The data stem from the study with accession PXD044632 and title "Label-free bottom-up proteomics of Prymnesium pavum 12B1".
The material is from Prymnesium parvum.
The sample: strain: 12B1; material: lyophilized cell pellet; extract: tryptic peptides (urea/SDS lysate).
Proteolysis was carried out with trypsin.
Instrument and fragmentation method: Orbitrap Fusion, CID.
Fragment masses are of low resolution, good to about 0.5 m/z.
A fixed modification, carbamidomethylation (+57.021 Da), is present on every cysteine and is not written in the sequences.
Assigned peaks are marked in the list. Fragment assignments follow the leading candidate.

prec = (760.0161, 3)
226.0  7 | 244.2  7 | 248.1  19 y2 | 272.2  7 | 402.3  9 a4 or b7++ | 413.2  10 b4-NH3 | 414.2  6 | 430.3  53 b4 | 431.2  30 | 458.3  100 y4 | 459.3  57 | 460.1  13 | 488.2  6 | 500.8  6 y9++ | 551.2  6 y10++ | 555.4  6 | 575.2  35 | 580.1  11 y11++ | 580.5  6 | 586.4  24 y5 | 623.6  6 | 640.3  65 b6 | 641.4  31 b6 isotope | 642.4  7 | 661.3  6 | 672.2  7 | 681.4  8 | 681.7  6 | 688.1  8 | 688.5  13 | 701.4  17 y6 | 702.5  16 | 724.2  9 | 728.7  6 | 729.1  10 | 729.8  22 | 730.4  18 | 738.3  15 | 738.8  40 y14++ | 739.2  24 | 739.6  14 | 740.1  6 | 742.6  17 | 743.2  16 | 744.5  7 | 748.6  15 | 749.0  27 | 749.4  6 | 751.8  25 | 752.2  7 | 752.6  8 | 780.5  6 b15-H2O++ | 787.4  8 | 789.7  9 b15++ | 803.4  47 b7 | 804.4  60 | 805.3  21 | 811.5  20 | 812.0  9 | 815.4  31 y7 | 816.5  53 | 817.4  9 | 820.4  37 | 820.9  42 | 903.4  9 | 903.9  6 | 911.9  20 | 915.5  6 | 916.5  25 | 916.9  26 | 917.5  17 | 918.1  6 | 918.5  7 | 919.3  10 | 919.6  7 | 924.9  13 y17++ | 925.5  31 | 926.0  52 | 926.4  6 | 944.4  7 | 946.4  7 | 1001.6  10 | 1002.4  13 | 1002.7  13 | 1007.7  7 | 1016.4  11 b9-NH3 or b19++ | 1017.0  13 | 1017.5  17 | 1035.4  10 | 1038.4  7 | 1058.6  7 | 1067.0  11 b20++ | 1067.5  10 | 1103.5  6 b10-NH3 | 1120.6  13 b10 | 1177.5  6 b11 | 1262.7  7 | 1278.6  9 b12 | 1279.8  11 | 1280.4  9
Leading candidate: VSNEPIYDDSGTGQNDQPITK
Estimated confidence: 99%
Next best: none
Molecular formula: C95H148N26O39
Precursor mass error: -5.8 ppm
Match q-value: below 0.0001
Source protein: Uncharacterized protein (AB1Y20_021338, A0AB34JKZ6)
Protein's organism: Prymnesium parvum
Measured neutral mass: 2277.026 Da
Order taken from the database: V1-E4, P5-I6, D8-S10, G13-Q14, P18-I19